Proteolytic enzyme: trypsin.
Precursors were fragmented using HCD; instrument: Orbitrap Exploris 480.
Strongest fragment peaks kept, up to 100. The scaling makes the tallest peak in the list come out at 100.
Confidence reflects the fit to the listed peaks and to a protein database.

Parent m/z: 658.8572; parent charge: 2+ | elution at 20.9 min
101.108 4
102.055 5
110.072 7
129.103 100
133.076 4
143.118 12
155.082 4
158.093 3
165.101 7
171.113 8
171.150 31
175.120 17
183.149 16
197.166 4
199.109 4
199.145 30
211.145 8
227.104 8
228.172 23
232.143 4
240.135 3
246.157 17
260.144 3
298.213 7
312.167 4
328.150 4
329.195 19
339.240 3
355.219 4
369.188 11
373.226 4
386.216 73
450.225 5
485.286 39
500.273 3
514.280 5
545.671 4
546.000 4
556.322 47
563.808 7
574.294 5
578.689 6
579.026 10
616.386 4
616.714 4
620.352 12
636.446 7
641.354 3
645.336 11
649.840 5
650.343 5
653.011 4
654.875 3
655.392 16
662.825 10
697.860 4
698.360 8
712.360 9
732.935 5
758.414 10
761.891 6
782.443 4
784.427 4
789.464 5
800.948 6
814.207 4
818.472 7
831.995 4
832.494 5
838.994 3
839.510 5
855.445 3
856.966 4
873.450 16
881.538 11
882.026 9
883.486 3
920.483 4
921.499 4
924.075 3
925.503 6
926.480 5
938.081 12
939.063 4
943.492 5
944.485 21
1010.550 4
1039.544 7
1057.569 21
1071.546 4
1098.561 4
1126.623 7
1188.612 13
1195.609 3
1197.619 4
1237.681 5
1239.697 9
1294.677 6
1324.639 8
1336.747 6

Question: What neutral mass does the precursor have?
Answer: Applying (m/z − 1.00728) × 2 yields 1315.700 Da.

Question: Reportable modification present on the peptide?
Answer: No modification to report.

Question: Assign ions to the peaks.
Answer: 101.108 -> a1, 158.093 -> y1-NH3, 175.120 -> y1, 246.157 -> y2, 260.144 -> b2, 355.219 -> b3-H2O, 373.226 -> b3, 574.294 -> y5, 645.336 -> y6, 649.840 -> prec-H2O^2+, 650.343 -> prec-NH3^2+, 758.414 -> y7, 855.445 -> y8-H2O, 873.450 -> y8, 926.480 -> y9-H2O, 944.485 -> y9, 1039.544 -> y10-H2O, 1057.569 -> y10, 1071.546 -> b10, 1188.612 -> y11

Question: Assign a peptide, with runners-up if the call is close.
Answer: KMLADLAVNDAR (almost certain, 99%)

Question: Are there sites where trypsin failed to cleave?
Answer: 1 skipped, after K1.

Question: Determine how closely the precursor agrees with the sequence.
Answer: A theoretical m/z of 658.8532 puts the error at +6.1 ppm.

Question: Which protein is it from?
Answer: Large ribosomal subunit protein bL20 (rplT, A0A1M6F744, Desulfofundulus thermosubterraneus), residues 93 to 104.

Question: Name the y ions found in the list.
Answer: y1, y2, y5, y6, y7, y8, y9, y10 and y11.